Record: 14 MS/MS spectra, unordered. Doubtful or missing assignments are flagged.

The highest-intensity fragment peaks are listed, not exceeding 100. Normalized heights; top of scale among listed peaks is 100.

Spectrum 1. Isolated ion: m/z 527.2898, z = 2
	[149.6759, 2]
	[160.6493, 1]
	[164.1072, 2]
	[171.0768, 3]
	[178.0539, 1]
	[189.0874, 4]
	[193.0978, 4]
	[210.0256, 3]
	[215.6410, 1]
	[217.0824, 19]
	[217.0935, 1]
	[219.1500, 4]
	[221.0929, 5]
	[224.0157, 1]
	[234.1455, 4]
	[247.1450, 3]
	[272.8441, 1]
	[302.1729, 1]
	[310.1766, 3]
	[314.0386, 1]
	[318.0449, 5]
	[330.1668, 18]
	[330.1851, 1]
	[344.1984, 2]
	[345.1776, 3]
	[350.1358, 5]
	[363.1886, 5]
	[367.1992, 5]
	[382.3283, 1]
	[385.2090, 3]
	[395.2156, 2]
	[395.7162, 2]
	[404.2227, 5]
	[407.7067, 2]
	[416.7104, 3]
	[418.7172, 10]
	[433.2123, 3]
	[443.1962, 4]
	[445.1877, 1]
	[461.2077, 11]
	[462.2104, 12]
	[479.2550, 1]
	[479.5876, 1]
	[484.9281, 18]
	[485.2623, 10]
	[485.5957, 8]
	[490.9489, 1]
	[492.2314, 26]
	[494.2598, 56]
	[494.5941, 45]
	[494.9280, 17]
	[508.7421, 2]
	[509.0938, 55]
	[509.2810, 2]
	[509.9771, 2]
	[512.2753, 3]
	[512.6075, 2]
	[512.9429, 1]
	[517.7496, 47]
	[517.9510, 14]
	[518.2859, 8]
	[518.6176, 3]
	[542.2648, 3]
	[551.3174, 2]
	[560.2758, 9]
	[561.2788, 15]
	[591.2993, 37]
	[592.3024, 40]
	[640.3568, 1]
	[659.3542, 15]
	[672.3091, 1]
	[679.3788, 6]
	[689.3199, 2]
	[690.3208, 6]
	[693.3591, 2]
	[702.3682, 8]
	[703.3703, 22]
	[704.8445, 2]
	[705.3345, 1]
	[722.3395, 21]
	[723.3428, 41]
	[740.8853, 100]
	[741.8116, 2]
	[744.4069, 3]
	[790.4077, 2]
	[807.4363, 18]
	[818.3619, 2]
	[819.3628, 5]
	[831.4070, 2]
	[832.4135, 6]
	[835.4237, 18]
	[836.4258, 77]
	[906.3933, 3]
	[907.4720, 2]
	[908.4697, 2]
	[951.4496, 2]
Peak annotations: 310.1766 -> y2, 551.3174 -> y4, 679.3788 -> y5, 807.4363 -> y6, 404.2227 -> y6^2, 247.1450 -> b2, 744.4069 -> b6, 907.4720 -> b7, 790.4077 -> y6-NH3, 219.1500 -> a2, 518.2859 -> p-H2O^2, 908.4697 -> b7 iso1
Best match: FVQQQLYK (0.90)
Molecular formula: C50H76N12O13
Precursor error: -0.4 ppm
Cleavages seen: 5 of 7

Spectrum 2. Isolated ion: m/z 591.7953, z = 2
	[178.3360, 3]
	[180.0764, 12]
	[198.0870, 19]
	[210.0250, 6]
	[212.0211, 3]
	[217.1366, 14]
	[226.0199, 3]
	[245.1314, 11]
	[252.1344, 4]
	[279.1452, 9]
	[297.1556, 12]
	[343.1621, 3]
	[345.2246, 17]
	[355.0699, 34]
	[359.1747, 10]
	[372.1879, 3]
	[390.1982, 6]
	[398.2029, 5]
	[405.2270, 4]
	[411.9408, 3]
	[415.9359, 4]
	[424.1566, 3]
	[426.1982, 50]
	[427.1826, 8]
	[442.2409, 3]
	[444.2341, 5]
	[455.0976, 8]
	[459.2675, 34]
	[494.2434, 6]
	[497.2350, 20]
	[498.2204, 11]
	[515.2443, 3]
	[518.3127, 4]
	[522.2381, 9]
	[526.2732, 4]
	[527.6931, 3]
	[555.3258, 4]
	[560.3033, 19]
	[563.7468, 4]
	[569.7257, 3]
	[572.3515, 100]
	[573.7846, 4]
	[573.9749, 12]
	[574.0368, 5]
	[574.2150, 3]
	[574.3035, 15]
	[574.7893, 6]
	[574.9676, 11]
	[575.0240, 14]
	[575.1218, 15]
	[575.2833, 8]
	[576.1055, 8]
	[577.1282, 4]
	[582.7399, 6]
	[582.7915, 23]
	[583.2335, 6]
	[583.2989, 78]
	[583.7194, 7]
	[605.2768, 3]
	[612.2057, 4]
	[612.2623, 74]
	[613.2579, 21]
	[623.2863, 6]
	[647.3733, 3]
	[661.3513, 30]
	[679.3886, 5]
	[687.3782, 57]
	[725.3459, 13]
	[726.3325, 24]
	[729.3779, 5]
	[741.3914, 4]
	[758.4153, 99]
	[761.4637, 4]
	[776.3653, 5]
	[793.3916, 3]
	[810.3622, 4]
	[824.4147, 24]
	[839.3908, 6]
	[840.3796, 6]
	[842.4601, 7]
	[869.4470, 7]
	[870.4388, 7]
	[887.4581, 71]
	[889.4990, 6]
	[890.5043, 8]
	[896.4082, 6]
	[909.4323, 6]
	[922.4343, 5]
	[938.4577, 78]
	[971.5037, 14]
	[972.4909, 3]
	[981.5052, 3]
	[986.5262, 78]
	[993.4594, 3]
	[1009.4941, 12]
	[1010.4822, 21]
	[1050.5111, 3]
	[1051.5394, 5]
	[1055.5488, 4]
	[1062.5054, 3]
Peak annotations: 390.1982 -> y3, 560.3033 -> y5, 661.3513 -> y6, 824.4147 -> y7, 938.4577 -> y8, 1051.5394 -> y9, 526.2732 -> y9^2, 245.1314 -> b2, 359.1747 -> b3, 522.2381 -> b4, 623.2863 -> b5, 793.3916 -> b7, 922.4343 -> b8, 372.1879 -> y3-H2O, 605.2768 -> b5-H2O, 776.3653 -> b7-NH3, 217.1366 -> a2, 494.2434 -> a4, 582.7915 -> p-H2O^2
Best match: MLNYTGLENK (0.99)
Molecular formula: C51H83N13O17S
Precursor error: +0.8 ppm
Cleavages seen: 7 of 9

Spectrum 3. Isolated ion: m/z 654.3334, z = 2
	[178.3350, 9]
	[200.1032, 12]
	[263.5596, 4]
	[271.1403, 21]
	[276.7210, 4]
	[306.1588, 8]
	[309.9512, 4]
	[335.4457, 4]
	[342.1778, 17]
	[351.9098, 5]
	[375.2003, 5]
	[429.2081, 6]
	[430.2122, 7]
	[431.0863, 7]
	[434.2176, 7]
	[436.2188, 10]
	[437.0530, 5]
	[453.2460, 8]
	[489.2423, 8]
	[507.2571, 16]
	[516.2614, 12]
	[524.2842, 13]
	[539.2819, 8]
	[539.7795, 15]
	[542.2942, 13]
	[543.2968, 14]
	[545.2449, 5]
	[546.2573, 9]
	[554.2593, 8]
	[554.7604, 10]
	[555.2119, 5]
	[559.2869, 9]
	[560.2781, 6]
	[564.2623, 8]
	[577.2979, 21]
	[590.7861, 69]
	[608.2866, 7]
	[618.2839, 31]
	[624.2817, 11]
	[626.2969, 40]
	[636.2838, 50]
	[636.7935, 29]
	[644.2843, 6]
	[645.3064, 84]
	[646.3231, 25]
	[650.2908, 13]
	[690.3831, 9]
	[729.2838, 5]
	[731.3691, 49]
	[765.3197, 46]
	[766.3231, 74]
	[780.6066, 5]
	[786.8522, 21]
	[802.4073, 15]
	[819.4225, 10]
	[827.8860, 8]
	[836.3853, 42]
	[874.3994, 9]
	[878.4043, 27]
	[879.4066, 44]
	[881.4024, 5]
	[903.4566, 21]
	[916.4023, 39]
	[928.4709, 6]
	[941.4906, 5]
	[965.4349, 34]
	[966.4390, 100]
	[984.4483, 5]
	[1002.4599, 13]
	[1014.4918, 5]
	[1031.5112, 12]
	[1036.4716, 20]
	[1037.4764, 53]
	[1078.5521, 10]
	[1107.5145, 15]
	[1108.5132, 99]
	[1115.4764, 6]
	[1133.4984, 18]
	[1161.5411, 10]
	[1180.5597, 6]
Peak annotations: 375.2003 -> y3, 489.2423 -> y4, 618.2839 -> y5, 731.3691 -> y6, 802.4073 -> y7, 903.4566 -> y8, 1031.5112 -> y9, 516.2614 -> y9^2, 577.2979 -> b5, 690.3831 -> b6, 819.4225 -> b7, 1014.4918 -> y9-NH3, 507.2571 -> y9-H2O^2, 559.2869 -> b5-H2O, 560.2781 -> b5-NH3
Best match: LYQTAIENNNK (0.99)
Molecular formula: C56H90N16O20
Precursor error: +0.4 ppm
Cleavages seen: 7 of 10

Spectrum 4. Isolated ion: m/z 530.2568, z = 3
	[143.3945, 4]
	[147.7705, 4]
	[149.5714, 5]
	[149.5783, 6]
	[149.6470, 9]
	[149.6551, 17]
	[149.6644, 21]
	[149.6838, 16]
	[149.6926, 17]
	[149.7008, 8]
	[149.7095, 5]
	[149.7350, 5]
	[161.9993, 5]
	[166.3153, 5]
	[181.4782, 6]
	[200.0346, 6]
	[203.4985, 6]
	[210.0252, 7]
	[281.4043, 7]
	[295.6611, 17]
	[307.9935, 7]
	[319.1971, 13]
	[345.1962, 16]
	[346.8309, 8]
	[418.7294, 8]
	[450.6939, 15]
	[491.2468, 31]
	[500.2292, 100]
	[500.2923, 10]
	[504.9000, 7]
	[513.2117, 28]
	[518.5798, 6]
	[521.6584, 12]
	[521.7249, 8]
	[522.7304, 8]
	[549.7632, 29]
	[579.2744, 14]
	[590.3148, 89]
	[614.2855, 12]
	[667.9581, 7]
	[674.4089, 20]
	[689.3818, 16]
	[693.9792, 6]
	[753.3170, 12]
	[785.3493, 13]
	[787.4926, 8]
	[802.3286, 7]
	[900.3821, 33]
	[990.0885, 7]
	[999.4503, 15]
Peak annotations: 491.2468 -> y4, 590.3148 -> y5, 295.6611 -> y5^2, 689.3818 -> y6, 345.1962 -> y6^2, 418.7294 -> y7^2, 753.3170 -> b6, 900.3821 -> b7, 999.4503 -> b8
Best match: METIYDFVVETNK (0.90)
Molecular formula: C71H109N15O24S
Precursor error: -0.3 ppm
Cleavages seen: 4 of 12

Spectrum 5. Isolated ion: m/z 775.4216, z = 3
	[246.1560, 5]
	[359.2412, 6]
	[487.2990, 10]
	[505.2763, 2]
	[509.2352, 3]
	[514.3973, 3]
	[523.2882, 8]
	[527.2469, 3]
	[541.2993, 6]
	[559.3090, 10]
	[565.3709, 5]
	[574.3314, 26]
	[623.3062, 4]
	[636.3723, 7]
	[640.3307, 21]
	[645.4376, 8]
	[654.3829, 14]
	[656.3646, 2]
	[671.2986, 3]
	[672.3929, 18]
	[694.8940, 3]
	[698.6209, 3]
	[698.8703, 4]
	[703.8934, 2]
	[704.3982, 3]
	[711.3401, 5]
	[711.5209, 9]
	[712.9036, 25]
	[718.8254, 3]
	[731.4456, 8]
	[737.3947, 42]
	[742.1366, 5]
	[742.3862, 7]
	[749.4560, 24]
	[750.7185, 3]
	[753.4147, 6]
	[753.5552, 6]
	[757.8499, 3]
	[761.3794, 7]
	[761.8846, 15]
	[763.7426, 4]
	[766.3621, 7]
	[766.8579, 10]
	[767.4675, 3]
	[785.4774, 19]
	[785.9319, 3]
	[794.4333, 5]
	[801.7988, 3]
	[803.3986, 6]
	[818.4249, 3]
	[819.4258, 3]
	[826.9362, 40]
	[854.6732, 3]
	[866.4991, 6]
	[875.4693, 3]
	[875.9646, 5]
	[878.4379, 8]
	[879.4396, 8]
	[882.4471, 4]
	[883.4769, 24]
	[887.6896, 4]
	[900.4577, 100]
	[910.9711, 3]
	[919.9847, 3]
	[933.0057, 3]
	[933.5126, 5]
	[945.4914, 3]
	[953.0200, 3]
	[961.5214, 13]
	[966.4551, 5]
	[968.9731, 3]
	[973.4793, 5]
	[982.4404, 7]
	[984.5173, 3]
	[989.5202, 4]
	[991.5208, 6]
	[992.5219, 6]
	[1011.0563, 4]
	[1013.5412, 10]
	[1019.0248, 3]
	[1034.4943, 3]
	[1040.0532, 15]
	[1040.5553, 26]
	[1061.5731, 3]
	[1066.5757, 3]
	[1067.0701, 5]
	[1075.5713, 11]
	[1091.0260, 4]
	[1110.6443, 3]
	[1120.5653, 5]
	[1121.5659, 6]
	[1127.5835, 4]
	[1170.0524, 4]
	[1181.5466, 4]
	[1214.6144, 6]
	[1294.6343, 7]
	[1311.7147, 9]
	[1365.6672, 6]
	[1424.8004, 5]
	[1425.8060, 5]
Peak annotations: 246.1560 -> y2, 359.2412 -> y3, 487.2990 -> y4, 574.3314 -> y5, 737.3947 -> y6, 900.4577 -> y7, 1013.5412 -> y8, 1127.5835 -> y9, 1214.6144 -> y10, 826.9362 -> y14^2, 883.4769 -> y15^2, 933.0057 -> y16^2, 961.5214 -> y17^2, 1011.0563 -> y18^2, 1061.5731 -> y19^2, 559.3090 -> b6, 672.3929 -> b7, 785.4774 -> b8, 1110.6443 -> b11, 1311.7147 -> b13, 1424.8004 -> b14, 882.4471 -> y7-H2O, 761.8846 -> y13-NH3^2, 818.4249 -> y14-NH3^2, 541.2993 -> b6-H2O, 654.3829 -> b7-H2O, 767.4675 -> b8-H2O, 527.2469 -> internal IYYS, 640.3307 -> internal PDISNI, 933.5126 -> y16^2 iso1, 1425.8060 -> b14 iso1
Best match: TTTVGVIIPDISNIYYSQLAR (0.99)
Molecular formula: C105H170N26O33
Precursor error: +0.3 ppm
Cleavages seen: 16 of 20

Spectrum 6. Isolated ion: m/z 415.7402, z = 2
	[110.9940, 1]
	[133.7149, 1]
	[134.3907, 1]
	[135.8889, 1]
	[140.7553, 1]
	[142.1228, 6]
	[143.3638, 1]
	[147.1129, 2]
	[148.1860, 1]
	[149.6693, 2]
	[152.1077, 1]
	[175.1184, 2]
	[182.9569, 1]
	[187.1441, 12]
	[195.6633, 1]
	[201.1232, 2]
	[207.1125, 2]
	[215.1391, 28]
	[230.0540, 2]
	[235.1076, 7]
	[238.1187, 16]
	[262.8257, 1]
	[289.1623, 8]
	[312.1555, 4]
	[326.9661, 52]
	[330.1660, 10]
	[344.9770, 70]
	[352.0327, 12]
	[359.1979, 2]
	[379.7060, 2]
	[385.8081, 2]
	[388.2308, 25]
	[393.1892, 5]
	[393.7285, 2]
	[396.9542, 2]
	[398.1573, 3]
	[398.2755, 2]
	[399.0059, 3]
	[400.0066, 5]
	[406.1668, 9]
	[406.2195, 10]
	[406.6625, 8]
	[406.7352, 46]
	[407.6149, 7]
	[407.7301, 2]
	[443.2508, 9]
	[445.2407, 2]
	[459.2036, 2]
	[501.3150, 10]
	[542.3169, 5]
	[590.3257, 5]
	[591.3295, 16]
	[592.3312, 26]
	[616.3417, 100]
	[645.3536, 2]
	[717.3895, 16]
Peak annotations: 175.1184 -> y1, 289.1623 -> y2, 388.2308 -> y3, 501.3150 -> y4, 616.3417 -> y5, 717.3895 -> y6, 359.1979 -> y6^2, 215.1391 -> b2, 330.1660 -> b3, 443.2508 -> b4, 542.3169 -> b5, 312.1555 -> b3-H2O, 187.1441 -> a2, 406.7352 -> p-H2O^2
Best match: ITDIVNR (0.99)
Molecular formula: C35H63N11O12
Precursor error: +0.1 ppm
Cleavages seen: 6 of 6

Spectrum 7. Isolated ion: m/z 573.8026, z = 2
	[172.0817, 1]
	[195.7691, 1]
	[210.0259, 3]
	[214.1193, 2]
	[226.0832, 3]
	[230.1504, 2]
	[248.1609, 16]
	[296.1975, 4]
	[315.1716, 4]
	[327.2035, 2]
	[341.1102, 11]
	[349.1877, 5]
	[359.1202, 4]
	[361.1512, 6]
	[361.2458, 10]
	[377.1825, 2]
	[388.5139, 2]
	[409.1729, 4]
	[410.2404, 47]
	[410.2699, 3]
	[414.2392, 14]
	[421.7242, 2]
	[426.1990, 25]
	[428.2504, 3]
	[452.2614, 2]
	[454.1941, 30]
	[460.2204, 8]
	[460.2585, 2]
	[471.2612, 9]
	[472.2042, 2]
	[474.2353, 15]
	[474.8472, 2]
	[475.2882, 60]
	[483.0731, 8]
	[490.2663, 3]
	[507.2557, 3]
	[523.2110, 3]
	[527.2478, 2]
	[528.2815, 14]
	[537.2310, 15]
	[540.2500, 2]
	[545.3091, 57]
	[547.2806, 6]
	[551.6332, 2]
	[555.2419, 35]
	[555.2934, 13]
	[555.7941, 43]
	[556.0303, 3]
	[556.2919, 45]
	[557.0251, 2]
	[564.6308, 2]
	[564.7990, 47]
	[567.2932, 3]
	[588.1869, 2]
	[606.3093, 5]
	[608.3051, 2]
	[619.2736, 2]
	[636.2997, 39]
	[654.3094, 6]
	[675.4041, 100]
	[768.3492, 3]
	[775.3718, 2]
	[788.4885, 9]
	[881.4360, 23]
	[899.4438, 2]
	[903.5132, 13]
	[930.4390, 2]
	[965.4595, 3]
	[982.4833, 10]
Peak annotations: 248.1609 -> y2, 361.2458 -> y3, 475.2882 -> y4, 675.4041 -> y6, 788.4885 -> y7, 903.5132 -> y8, 452.2614 -> y8^2, 359.1202 -> b3, 472.2042 -> b4, 899.4438 -> b8, 230.1504 -> y2-H2O, 226.0832 -> b2-H2O, 341.1102 -> b3-H2O, 454.1941 -> b4-H2O, 555.2419 -> b5-H2O, 654.3094 -> b6-H2O, 768.3492 -> b7-H2O, 881.4360 -> b8-H2O, 982.4833 -> b9-H2O, 564.7990 -> p-H2O^2, 214.1193 -> internal VN, 327.2035 -> internal VNI, 428.2504 -> internal LTVN
Best match: ENDLTVNITK (0.99)
Molecular formula: C48H83N13O19
Precursor error: -1.9 ppm
Cleavages seen: 6 of 9

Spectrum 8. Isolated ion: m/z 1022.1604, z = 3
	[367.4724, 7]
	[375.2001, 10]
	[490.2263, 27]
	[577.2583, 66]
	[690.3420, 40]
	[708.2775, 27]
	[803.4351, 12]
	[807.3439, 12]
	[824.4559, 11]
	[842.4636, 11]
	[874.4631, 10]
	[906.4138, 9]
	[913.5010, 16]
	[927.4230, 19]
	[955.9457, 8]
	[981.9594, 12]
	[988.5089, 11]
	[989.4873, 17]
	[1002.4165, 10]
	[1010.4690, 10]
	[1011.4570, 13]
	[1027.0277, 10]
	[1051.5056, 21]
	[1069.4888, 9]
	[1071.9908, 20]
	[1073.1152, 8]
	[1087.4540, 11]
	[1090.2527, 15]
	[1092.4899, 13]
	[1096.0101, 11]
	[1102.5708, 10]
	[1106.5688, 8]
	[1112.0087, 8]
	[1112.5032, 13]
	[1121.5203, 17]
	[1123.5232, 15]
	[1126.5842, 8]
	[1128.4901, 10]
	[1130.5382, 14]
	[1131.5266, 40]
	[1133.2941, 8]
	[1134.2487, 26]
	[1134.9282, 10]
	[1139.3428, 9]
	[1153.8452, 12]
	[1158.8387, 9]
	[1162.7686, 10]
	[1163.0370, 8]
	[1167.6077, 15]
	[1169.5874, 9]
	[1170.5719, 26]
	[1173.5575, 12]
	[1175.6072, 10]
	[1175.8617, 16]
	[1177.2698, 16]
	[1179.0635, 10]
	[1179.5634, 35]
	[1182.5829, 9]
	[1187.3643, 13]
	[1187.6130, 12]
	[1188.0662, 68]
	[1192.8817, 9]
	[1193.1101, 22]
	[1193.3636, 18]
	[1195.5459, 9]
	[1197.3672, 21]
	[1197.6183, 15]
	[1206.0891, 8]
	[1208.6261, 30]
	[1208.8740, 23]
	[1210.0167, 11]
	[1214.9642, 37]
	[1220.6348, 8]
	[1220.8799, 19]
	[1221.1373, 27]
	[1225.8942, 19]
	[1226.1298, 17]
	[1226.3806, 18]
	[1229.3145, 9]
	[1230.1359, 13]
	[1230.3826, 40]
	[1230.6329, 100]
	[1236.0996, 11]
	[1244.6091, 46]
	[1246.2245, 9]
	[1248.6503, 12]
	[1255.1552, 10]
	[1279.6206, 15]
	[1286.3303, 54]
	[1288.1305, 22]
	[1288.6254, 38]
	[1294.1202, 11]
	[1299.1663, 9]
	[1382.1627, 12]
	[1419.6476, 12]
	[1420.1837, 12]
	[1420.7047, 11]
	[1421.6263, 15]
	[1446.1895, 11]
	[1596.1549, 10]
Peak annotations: 375.2001 -> y3, 490.2263 -> y4, 577.2583 -> y5, 690.3420 -> y6, 874.4631 -> y8, 989.4873 -> y9, 1102.5708 -> y10, 1112.0087 -> y20^2, 1419.6476 -> y26^2, 842.4636 -> b8, 913.5010 -> b9, 1010.4690 -> y18-H2O^2, 824.4559 -> b8-H2O, 1112.5032 -> y20^2 iso1
Best match: LIQTADSIANDGYNDELELDAILSDAER (0.90)
Molecular formula: C129H206N34O52
Precursor error: +2.4 ppm
Cleavages seen: 10 of 27

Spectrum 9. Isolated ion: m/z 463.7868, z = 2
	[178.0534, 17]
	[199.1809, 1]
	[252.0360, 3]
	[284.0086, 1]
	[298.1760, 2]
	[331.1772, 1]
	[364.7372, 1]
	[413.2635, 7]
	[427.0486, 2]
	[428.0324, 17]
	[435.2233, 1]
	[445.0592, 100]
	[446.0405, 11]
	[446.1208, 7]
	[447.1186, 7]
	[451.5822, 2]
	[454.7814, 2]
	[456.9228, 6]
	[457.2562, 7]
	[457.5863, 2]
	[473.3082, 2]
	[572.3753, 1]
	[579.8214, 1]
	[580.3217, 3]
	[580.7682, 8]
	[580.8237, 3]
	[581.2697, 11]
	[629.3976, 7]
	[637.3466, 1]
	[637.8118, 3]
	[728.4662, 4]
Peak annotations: 473.3082 -> y5, 572.3753 -> y6, 629.3976 -> y7, 728.4662 -> y8, 364.7372 -> y8^2, 413.2635 -> y9^2, 298.1760 -> b3, 454.7814 -> p-H2O^2
Best match: TPVGVALAAK (0.90)
Molecular formula: C42H75N11O12
Precursor error: -0.7 ppm
Cleavages seen: 5 of 9

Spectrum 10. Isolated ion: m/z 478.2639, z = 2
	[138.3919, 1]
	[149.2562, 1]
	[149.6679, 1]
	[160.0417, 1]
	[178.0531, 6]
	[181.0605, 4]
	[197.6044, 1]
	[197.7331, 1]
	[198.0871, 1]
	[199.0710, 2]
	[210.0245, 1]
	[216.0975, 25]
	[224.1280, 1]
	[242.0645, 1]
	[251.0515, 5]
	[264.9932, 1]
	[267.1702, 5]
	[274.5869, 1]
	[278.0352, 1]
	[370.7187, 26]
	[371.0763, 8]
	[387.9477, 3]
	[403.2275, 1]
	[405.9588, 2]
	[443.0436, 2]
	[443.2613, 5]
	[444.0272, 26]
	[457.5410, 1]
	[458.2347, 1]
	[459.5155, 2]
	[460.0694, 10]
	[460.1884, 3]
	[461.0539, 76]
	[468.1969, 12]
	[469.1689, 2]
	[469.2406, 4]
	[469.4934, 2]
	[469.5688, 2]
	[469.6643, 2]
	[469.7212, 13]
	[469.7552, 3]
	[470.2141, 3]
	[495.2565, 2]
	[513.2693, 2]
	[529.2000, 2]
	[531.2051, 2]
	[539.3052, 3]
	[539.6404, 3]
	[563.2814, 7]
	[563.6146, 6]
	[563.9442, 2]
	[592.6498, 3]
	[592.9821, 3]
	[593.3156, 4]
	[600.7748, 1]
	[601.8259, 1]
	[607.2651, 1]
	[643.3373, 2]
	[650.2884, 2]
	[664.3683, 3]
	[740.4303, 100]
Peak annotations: 443.2613 -> y4, 740.4303 -> y7, 370.7187 -> y7^2, 216.0975 -> b2, 513.2693 -> b5, 198.0871 -> b2-H2O, 199.0710 -> b2-NH3, 495.2565 -> b5-H2O, 469.7552 -> p-NH3^2
Best match: SQPSIPAQK (0.60)

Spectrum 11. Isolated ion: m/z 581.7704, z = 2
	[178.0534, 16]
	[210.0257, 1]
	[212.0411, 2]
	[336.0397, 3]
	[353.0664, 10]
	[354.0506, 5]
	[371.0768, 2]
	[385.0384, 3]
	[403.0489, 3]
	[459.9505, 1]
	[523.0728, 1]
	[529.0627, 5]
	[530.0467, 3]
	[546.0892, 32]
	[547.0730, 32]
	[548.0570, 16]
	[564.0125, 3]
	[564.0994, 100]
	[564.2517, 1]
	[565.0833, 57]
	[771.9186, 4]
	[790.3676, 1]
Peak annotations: 790.3676 -> y7
Best match: DGSISIEDNGR (0.60)

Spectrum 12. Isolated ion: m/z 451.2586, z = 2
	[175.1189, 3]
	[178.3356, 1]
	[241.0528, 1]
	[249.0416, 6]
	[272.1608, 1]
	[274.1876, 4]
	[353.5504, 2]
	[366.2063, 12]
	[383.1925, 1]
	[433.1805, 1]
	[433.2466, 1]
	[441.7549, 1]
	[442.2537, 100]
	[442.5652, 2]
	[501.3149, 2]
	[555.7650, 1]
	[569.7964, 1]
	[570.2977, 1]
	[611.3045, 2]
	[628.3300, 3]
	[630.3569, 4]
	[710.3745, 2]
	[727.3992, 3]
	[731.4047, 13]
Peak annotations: 175.1189 -> y1, 274.1876 -> y2, 501.3149 -> y4, 630.3569 -> y5, 731.4047 -> y6, 366.2063 -> y6^2, 272.1608 -> b3, 628.3300 -> b6, 727.3992 -> b7, 383.1925 -> b4-H2O, 611.3045 -> b6-NH3, 710.3745 -> b7-NH3, 442.2537 -> p-H2O^2
Best match: GLTENIVR (0.99)
Molecular formula: C38H68N12O13
Precursor error: -0.3 ppm
Cleavages seen: 5 of 7

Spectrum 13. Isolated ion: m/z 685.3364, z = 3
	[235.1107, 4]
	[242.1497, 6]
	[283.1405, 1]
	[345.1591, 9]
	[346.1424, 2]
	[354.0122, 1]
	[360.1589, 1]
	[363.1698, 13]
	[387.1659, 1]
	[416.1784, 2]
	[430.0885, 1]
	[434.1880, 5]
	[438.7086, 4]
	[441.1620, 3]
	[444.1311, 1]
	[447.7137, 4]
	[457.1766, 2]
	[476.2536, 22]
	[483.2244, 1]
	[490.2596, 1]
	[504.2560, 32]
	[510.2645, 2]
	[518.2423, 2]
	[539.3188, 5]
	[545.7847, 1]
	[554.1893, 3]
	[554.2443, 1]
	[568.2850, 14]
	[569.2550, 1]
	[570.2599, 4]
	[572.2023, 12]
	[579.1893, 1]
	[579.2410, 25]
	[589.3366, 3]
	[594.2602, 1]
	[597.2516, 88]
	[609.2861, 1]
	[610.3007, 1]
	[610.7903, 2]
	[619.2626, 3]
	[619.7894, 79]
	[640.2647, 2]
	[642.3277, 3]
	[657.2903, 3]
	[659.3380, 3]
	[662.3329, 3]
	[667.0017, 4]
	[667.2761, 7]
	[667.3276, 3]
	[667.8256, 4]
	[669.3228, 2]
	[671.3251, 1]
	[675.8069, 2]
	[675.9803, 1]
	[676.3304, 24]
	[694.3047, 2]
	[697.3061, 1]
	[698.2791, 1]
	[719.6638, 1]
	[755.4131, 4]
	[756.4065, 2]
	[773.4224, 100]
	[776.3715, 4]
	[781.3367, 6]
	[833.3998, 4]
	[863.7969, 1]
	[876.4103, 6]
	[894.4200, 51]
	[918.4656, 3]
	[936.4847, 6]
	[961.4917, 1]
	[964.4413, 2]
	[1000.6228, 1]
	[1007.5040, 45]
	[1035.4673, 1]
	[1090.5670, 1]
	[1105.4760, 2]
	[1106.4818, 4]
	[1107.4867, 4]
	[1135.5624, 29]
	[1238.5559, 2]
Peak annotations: 662.3329 -> y6, 776.3715 -> y7, 833.3998 -> y8, 964.4413 -> y9, 1035.4673 -> y10, 518.2423 -> y10^2, 610.3007 -> y12^2, 918.4656 -> y18^2, 594.2602 -> b5, 1090.5670 -> b11
Best match: SMFEVAGLAIAMGNASDELK (0.90)
Molecular formula: C88H144N22O30S2
Precursor error: +0.7 ppm
Cleavages seen: 8 of 19

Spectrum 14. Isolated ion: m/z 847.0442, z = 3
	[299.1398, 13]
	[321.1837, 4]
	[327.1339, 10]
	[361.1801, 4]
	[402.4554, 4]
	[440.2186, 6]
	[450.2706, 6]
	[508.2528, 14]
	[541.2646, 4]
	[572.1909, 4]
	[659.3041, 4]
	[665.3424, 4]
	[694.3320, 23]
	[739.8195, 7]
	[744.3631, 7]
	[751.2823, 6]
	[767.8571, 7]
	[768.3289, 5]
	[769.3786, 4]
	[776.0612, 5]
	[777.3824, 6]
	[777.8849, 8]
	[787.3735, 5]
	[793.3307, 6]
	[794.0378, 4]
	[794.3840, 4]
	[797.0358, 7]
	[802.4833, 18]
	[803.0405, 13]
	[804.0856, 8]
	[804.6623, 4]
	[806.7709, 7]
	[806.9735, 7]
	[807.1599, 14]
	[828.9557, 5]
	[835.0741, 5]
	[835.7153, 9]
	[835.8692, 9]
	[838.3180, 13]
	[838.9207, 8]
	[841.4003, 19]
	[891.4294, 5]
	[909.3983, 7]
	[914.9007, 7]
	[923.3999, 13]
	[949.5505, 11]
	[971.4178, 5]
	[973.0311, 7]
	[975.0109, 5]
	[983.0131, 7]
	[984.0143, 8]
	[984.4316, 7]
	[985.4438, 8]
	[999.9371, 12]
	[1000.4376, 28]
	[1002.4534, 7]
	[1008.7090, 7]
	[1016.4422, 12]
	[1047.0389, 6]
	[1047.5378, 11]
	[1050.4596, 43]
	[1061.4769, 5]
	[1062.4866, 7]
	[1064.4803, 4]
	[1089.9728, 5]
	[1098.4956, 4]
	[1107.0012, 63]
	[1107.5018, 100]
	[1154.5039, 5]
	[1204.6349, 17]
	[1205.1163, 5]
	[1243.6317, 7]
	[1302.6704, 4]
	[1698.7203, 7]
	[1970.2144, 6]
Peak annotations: 361.1801 -> y3, 508.2528 -> y4, 694.3320 -> y5, 841.4003 -> y6, 1061.4769 -> y8, 971.4178 -> y16^2, 999.9371 -> y17^2, 1050.4596 -> y18^2, 1107.0012 -> y19^2, 327.1339 -> b2, 440.2186 -> b3, 541.2646 -> b4, 739.8195 -> b13^2, 768.3289 -> b14^2, 1698.7203 -> b15, 923.3999 -> b16^2, 1016.4422 -> b17^2, 1089.9728 -> b18^2, 1154.5039 -> b19^2, 1098.4956 -> y19-NH3^2, 299.1398 -> a2, 1000.4376 -> y17^2 iso1, 1062.4866 -> y8 iso1, 1107.5018 -> y19^2 iso1
Best match: YYITGDLAHVDDDGYFWFEGR (0.99)
Molecular formula: C119H155N27O36
Precursor error: -0.8 ppm
Cleavages seen: 11 of 20

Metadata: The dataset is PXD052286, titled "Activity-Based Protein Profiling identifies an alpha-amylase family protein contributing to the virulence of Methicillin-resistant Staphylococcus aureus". The material is from Staphylococcus aureus. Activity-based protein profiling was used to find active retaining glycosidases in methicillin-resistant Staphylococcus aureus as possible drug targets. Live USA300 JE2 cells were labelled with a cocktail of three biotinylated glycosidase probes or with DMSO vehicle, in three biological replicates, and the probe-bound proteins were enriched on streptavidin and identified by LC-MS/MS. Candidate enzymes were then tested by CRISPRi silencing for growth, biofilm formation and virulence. Conditions of this sample: strain: USA300 JE2; material: cells; medium: tryptic soy agar with 100 mM MgCl2; time: 24 h growth; extract: streptavidin enrichment of probe-labelled proteins. Digestion protease: trypsin. Mass spectrometer: LTQ Orbitrap. Fragmentation method: CID.